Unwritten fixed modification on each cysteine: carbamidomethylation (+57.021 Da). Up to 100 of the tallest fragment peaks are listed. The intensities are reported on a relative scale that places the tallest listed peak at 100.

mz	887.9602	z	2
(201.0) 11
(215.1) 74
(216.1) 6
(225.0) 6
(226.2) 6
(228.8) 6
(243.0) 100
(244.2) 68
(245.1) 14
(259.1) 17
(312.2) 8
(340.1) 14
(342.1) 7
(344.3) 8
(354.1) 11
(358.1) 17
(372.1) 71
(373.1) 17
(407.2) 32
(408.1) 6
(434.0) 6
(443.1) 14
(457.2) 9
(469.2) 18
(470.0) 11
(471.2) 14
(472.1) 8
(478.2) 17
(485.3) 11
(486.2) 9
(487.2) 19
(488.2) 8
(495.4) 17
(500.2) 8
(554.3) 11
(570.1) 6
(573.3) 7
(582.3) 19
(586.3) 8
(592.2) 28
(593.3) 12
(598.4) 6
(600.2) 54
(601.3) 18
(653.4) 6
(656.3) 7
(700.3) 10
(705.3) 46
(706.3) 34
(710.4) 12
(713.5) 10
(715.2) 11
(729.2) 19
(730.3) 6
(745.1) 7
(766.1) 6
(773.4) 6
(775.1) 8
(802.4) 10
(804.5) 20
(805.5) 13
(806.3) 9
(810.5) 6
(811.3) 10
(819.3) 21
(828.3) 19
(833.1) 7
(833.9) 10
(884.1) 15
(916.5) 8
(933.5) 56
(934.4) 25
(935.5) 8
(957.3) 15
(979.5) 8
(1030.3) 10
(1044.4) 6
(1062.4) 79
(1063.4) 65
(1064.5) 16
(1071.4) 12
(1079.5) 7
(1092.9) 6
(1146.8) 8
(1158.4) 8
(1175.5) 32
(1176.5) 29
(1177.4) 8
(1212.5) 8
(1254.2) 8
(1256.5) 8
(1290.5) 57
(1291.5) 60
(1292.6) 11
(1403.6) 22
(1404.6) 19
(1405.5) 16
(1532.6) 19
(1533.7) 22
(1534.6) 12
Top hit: IEELDIEEVLNAYPK
P(correct): 99%
Molecular formula: C80H127N17O28; Calculated monoisotopic mass: 1773.9036 Da; Precursor error: +1.2 ppm; Share of listed intensity explained: 53%; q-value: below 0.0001; Taxon: Filifactor alocis; Residues the ladder does not order: I1-E2, Y13-K15
Annotation:
| m/z | ion |
|---|---|
| 407.2 | y3 |
| 478.2 | y4 |
| 592.2 | y5 |
| 705.3 | y6 |
| 804.5 | y7 |
| 933.5 | y8 |
| 1062.4 | y9 |
| 1175.5 | y10 |
| 1290.5 | y11 |
| 1403.6 | y12 |
| 1532.6 | y13 |
| 243.0 | b2 |
| 372.1 | b3 |
| 485.3 | b4 |
| 600.2 | b5 |
| 1044.4 | y9-18 |
| 225.0 | b2-18 |
| 354.1 | b3-18 |
| 582.3 | b5-18 |
| 215.1 | a2 |
| 457.2 | a4 |
| 373.1 | b3 13C |
| 408.1 | y3 13C |
| 593.3 | y5 13C |
| 601.3 | b5 13C |
| 805.5 | y7 13C |
| 934.4 | y8 13C |
| 1063.4 | y9 13C |
| 1176.5 | y10 13C |
| 1404.6 | y12 13C |

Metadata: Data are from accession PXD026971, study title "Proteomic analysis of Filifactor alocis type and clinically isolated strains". The sample was prepared from Filifactor alocis. Recorded for this sample: material: cells; medium: fastidious anaerobe agar; time: 3 days; extract: tryptic digest (PreOmics iST). Digestion was done with trypsin. Tandem mass spectra were obtained on Orbitrap Fusion by means of HCD fragmentation. Fragment m/z values are accurate only to about 0.5.